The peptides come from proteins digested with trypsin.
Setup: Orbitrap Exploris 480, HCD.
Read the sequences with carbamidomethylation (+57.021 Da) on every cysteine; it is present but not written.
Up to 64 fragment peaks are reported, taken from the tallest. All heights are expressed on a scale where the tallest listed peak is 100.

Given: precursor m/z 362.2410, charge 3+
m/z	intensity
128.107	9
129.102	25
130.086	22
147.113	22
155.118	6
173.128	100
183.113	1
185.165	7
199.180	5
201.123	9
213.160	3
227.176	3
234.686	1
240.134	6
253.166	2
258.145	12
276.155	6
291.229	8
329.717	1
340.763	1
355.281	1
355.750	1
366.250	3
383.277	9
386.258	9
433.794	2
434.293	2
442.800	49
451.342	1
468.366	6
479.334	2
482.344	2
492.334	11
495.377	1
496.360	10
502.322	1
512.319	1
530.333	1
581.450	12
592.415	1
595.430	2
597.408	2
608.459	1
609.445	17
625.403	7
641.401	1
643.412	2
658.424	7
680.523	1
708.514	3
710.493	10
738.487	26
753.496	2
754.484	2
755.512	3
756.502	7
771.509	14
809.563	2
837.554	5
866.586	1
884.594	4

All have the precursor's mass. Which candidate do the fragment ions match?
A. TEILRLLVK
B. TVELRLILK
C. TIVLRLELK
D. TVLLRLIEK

Option: D; peptide: TVLLRLIEK. Count of matched b and y ions: 2 for A, 5 for B, 7 for C and 12 for D.

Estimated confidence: 99%
What each peak is:
a2	173.128
y7(2+)	442.800
y1-18	129.102
y1-17	130.086
y1	147.113
y6	771.509
y2-18	258.145
y8(2+)	492.334
internal LLRL	496.360
internal LLR	383.277
y6(2+)	386.258
b2	201.123
y5	658.424
internal VL-28	185.165
y2	276.155
internal LL-28	199.180
y7	884.594
internal VL	213.160
internal LL	227.176
b7	809.563
y6-18	753.496
y7-18(2+)	433.794
y6-17	754.484
internal VLLR	482.344
y5-17	641.401
b2-18	183.113
y4	502.322
internal RLIE	512.319
y7-18	866.586
y5(2+)	329.717